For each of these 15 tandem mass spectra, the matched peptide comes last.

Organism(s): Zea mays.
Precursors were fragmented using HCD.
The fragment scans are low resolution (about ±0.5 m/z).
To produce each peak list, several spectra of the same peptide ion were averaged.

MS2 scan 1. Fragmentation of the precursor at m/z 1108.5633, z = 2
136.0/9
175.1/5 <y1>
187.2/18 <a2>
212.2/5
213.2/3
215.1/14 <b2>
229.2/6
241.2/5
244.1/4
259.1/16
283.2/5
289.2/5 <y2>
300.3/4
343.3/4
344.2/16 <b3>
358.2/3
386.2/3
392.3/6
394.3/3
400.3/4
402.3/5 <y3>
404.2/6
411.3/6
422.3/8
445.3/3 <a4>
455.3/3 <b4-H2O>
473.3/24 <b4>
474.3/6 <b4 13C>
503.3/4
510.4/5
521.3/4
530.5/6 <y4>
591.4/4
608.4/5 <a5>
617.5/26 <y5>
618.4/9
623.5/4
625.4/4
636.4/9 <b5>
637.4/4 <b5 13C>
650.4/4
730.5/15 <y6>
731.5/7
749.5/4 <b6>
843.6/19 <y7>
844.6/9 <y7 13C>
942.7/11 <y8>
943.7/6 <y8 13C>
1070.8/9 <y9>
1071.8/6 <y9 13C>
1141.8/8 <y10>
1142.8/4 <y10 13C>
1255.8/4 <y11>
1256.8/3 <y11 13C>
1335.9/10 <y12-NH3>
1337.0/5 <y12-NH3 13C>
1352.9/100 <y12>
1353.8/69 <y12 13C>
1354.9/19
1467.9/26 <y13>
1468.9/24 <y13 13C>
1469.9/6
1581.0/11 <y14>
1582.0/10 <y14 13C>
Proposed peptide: DVEEYLDPNAQVLLSQLNR
Confidence: almost certain
Modified residues: none; Elemental formula: C96H154N26O34

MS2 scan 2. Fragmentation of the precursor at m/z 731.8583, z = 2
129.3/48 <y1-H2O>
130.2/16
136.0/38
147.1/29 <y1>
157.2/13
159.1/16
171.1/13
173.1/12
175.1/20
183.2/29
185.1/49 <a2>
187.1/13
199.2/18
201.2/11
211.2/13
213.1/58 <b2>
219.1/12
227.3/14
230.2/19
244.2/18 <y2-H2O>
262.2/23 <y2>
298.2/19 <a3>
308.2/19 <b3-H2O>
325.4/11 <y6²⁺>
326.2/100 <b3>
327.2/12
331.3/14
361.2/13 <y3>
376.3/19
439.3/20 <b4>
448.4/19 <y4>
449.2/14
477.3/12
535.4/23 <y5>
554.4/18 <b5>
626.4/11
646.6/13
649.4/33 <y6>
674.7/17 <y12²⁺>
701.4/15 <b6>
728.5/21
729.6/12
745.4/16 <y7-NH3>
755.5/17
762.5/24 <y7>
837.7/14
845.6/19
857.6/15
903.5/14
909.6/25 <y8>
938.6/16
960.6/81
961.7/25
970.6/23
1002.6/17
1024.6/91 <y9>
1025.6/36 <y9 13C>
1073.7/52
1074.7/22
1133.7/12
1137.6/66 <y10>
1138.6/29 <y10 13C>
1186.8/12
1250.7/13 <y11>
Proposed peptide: DPIIDM[+15.9949]INSSVDK
Confidence: almost certain
Modified residues: oxidation on M6; Elemental formula: C61H103N15O24S

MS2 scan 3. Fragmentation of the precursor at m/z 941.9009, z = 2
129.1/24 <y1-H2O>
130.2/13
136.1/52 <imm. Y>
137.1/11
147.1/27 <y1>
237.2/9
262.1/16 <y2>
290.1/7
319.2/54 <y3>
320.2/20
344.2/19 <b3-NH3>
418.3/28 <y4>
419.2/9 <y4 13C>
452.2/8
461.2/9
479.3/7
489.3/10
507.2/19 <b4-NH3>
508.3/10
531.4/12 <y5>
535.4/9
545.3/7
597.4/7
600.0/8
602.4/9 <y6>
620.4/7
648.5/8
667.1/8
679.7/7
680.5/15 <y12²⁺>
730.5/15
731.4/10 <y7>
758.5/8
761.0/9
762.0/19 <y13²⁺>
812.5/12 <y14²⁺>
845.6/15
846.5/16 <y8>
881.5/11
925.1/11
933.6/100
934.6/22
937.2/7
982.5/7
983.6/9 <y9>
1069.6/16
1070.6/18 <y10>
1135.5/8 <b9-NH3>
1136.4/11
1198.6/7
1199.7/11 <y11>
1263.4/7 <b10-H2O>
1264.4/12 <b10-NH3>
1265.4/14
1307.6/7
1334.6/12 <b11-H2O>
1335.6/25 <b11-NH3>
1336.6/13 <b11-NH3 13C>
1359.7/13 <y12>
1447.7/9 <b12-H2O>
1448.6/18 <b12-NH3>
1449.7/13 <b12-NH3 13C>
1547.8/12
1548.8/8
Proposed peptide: C[+57.0215]VTYC[+57.0215]ESHDQ[+0.9840]ALVGDK
Confidence: almost certain
Modified residues: carbamidomethylation on C1, carbamidomethylation on C5 and deamidation on Q10; Elemental formula: C77H119N21O30S2

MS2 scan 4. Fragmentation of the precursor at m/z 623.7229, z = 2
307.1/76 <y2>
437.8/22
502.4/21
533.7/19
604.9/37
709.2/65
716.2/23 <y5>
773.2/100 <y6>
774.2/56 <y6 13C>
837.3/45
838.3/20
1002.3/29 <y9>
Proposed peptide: DETGAGM[+15.9949]M[+15.9949]DC[+57.0215]K
Confidence: highly likely
Modified residues: oxidation on M7, oxidation on M8 and carbamidomethylation on C10; Elemental formula: C45H75N13O22S3

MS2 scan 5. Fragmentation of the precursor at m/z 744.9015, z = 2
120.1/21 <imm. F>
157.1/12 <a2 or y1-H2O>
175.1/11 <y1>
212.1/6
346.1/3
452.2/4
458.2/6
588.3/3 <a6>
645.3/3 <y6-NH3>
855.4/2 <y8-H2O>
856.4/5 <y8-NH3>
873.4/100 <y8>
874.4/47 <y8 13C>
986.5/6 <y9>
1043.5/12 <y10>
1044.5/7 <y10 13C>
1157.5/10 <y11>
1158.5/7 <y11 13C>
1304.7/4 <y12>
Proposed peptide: ALFNGLPNPFTAAR
Confidence: highly likely
Modified residues: none; Elemental formula: C69H105N19O18

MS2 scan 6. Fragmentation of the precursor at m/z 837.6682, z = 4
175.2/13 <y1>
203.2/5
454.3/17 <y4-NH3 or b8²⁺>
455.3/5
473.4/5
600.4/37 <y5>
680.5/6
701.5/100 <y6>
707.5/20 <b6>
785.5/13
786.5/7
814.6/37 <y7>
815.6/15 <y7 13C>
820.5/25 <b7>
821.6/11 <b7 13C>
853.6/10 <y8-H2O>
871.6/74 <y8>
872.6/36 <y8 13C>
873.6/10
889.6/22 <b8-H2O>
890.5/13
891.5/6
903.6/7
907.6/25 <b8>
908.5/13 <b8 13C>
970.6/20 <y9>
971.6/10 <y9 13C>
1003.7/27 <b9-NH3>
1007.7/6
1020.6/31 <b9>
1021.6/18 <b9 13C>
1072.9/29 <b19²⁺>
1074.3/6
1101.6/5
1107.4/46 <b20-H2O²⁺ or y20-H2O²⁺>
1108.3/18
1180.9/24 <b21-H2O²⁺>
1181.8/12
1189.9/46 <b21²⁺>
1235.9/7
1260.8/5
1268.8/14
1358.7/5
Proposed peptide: DNILNHLSIPAAC[+57.0215]FTHPEISM[+15.9949]VGLTEPQAR
Confidence: highly likely
Modified residues: carbamidomethylation on C13 and oxidation on M21; Elemental formula: C145H231N41O46S2

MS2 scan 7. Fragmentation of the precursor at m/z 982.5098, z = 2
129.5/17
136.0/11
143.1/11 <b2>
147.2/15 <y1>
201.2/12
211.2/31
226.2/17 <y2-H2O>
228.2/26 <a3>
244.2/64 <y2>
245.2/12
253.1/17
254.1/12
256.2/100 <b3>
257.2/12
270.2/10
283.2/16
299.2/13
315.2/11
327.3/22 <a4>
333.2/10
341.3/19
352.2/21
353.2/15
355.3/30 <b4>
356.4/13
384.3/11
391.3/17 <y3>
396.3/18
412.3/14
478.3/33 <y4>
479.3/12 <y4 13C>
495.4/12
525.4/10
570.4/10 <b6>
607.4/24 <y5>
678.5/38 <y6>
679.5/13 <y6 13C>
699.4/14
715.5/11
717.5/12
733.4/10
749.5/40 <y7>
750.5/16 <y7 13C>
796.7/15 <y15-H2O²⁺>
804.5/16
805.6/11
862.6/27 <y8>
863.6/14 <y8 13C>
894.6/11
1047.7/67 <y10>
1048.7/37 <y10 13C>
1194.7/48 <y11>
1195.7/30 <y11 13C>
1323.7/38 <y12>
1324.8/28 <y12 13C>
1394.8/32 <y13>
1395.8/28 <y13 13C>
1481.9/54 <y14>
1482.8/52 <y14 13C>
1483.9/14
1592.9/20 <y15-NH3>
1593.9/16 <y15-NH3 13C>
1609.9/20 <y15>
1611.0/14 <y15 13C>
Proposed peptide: AAIVQSAEFGQLAAESFPK
Confidence: almost certain
Modified residues: none; Elemental formula: C89H138N22O28

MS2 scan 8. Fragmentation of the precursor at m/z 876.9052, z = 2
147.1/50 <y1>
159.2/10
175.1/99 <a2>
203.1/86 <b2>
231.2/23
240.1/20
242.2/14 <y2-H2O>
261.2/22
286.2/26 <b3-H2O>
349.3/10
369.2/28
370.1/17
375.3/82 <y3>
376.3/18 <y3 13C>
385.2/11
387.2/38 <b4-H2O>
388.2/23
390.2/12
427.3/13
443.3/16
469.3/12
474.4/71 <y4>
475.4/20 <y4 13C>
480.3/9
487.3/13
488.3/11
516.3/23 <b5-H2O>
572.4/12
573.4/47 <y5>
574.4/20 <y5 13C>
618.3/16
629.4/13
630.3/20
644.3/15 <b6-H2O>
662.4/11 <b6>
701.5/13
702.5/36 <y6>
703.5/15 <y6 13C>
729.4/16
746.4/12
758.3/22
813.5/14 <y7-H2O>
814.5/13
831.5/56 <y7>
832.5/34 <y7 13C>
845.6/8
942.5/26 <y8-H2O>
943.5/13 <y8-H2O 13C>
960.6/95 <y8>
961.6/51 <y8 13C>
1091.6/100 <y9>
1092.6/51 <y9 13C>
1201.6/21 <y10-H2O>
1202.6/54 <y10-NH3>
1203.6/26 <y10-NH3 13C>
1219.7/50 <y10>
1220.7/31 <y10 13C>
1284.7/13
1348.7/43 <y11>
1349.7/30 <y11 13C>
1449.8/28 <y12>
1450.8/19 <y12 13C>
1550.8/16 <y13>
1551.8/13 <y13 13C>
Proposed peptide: AMTTEQMEEEVVDLK
Confidence: almost certain
Modified residues: none; Elemental formula: C72H121N17O29S2; Organism: Zea mays

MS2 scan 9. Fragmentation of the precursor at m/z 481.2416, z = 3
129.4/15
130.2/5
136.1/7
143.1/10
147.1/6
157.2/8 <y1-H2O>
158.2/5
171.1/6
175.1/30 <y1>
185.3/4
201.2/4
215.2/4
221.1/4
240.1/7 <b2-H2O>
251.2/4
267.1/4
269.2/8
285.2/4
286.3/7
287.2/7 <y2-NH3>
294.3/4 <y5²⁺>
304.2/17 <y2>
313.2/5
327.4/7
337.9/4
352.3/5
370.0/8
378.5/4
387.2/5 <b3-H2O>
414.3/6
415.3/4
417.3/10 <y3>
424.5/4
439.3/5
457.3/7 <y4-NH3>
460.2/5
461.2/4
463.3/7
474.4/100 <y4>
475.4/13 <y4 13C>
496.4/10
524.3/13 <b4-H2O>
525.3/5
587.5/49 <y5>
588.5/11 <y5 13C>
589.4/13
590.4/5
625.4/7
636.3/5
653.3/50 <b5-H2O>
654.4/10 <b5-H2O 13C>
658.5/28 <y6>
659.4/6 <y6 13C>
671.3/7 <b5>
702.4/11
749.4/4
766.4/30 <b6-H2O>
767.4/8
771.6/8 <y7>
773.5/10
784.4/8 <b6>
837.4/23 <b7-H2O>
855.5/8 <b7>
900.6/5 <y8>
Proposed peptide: EQM[+15.9949]HELALGLER
Confidence: almost certain
Modified residues: oxidation on M3; Elemental formula: C60H100N18O21S

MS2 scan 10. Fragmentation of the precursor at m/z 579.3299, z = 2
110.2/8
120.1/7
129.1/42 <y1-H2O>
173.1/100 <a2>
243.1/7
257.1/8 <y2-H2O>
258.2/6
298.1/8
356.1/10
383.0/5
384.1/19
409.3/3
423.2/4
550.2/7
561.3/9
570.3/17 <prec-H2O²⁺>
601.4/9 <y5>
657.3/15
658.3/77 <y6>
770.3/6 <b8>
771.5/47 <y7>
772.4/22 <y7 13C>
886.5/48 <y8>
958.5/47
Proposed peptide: AEADLGNVLKK
Confidence: almost certain
Modified residues: none; Elemental formula: C50H88N14O17

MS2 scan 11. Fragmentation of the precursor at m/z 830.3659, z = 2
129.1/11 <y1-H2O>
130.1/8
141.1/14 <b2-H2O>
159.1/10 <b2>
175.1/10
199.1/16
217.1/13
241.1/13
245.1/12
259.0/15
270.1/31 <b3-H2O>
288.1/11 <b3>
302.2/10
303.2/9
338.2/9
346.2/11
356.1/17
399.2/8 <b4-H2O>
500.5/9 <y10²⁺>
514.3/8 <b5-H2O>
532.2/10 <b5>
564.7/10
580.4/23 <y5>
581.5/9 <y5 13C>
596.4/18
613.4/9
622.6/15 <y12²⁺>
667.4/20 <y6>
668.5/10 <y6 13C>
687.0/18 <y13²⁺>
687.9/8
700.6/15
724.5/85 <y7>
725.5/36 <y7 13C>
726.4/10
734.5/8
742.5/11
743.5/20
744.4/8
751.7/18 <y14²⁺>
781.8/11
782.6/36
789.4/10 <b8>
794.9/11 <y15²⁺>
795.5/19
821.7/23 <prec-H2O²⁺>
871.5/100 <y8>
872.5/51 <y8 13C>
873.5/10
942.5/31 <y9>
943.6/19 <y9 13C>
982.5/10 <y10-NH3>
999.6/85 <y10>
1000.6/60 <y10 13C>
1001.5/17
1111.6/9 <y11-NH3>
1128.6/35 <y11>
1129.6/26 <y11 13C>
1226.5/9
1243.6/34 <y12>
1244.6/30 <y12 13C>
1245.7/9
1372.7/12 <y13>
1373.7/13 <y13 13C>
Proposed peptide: ASEEDEGAFGSGGYRK
Confidence: almost certain
Modified residues: none; Elemental formula: C69H102N20O28

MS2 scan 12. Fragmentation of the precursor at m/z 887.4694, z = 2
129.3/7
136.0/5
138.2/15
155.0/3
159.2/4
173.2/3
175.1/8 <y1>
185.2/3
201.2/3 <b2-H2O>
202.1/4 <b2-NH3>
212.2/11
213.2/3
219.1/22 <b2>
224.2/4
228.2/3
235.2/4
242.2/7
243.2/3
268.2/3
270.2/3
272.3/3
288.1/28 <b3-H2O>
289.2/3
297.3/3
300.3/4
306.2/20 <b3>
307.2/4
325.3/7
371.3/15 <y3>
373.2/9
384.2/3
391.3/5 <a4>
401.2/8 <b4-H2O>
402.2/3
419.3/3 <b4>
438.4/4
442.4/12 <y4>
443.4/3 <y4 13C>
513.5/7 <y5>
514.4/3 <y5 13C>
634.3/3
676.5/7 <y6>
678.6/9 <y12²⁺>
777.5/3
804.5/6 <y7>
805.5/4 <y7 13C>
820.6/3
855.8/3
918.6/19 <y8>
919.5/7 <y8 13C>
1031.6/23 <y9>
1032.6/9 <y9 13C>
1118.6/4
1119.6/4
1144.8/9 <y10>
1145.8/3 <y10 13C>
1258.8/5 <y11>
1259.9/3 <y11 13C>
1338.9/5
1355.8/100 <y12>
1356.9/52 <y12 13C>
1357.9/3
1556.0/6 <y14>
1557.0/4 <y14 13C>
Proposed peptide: AM[+15.9949]SLPNILNQYAAPVR
Confidence: almost certain
Modified residues: oxidation on M2; Elemental formula: C78H128N22O23S

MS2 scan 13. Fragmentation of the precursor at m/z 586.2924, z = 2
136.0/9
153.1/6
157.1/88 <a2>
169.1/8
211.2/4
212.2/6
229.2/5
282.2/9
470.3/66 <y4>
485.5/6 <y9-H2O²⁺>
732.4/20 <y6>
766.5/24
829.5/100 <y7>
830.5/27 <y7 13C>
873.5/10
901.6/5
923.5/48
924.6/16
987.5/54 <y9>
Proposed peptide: ALSAPM[+15.9949]DTPPR
Confidence: highly likely
Modified residues: oxidation on M6; Elemental formula: C49H82N14O17S

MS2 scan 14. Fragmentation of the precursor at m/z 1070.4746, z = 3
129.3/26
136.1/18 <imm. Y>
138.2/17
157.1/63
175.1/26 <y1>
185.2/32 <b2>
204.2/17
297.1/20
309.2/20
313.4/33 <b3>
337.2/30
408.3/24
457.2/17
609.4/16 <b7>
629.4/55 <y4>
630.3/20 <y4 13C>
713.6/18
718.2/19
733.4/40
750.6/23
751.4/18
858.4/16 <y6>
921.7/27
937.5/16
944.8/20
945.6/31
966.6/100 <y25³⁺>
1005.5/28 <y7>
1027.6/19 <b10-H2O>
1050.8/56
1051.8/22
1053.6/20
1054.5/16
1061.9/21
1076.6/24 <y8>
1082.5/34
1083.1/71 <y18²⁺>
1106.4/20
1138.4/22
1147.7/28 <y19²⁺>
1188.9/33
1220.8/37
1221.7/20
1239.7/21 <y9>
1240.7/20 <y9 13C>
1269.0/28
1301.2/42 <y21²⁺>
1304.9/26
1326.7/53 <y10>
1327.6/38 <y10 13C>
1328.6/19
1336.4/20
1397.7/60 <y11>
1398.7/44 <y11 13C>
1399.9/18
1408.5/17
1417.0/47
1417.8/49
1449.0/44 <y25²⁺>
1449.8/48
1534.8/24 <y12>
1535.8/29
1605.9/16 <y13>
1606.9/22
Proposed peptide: AIQPGAAC[+57.0215]FEPN[+0.9840]TM[+15.9949]VAHASYAFNDYYQR
Confidence: almost certain
Modified residues: carbamidomethylation on C8, deamidation on N12 and oxidation on M14; Elemental formula: C142H201N37O45S2

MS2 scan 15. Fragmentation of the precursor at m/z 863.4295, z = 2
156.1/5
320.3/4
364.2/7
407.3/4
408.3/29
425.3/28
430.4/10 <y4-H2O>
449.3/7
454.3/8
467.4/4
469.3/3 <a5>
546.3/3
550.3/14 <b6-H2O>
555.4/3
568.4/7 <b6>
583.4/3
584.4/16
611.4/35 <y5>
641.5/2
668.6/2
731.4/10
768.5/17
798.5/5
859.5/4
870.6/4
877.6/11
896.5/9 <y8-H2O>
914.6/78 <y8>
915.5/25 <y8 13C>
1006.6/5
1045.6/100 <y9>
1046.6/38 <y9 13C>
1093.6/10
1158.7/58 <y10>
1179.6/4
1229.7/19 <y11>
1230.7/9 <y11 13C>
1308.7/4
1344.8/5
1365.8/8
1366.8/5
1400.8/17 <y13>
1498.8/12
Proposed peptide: EVPGNALMFGVYEATK
Confidence: highly likely
Modified residues: none; Elemental formula: C78H120N18O24S